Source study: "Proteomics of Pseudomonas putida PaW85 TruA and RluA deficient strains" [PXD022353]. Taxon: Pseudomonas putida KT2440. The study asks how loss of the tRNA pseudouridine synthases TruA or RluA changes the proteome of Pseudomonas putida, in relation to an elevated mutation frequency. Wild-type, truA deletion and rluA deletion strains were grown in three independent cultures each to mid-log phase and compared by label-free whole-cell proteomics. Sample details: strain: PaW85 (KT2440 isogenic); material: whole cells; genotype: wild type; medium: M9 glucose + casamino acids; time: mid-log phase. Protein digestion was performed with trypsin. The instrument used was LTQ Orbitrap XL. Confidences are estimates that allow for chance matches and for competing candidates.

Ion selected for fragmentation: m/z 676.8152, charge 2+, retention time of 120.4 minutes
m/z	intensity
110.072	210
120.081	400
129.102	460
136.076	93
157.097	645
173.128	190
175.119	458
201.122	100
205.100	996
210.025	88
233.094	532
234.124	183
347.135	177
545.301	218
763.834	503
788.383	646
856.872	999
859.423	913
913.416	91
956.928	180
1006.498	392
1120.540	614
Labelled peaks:
120.08: F immonium
175.12: y1
205.10: a2
233.09: b2
347.14: b3
545.30: y5
788.38: y7
859.42: y8
1006.50: y9
1120.54: y10
First choice: TMNFANEAGEIR - 0.99
Formula: C56H89N17O20S; Calculated mass: 1351.6190 Da; Cleavages seen: 6 of 11; Protein: Isoleucine--tRNA ligase (ileS, Q88Q92); Precursor neutral mass: 1351.616 Da